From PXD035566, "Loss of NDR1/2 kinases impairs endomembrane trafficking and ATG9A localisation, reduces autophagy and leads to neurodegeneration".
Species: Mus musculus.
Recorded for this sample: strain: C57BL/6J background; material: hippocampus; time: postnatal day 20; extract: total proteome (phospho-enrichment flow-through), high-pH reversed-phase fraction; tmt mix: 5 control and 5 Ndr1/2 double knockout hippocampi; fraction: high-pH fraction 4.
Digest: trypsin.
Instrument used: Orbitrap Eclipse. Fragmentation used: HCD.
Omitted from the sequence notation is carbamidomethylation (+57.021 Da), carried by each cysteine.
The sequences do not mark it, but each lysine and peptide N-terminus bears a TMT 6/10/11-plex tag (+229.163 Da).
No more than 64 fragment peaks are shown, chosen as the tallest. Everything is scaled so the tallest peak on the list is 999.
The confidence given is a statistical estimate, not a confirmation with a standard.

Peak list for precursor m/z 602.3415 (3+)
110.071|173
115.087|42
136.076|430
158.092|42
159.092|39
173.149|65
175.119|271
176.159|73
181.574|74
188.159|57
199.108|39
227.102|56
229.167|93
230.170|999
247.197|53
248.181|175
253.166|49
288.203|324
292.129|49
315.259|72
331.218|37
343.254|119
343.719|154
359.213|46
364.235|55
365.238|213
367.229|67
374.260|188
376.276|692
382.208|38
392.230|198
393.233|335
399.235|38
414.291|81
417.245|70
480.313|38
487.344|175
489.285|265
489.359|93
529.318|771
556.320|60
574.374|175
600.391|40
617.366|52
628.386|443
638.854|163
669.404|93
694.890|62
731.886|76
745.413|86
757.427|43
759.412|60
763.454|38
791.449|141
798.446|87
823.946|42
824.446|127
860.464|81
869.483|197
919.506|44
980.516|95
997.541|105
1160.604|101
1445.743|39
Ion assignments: y1 +R at 175.119; y2 +L at 288.203; y3 +E at 417.245; y5++ +LR at 343.719; y10++ at 638.854; y12++ +AD at 731.886; b1 +L at 343.254; b2 +A at 414.291; b3 +D at 529.318; b4 +V at 628.386; b5 +Y at 791.449; b6 +Q at 919.506; b10++ at 694.890; b11++ +E at 759.412; y1-NH3 at 158.092; y3-H2O at 399.235; y4-NH3 at 556.320; y5-NH3 at 669.404; y6-NH3 at 798.446; y7-NH3 at 869.483; y8-NH3 at 997.541; y9-NH3 at 1160.604; y12-NH3 at 1445.743; a1 at 315.259; a4 at 600.391; a5 at 763.454; internal YQ at 292.129; Y immonium at 136.076; tag ion at 230.170
Best hit: LADVYQAELRELR (99%)
Explained intensity: 56%
Cleavages seen: 10 of 12
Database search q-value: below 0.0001
Protein match: Glial fibrillary acidic protein (Gfap, P03995)
Residues: 109-121
Neutral mass: 1804.003 Da
Order not fixed by the main ion series: A7-E8, L9-R10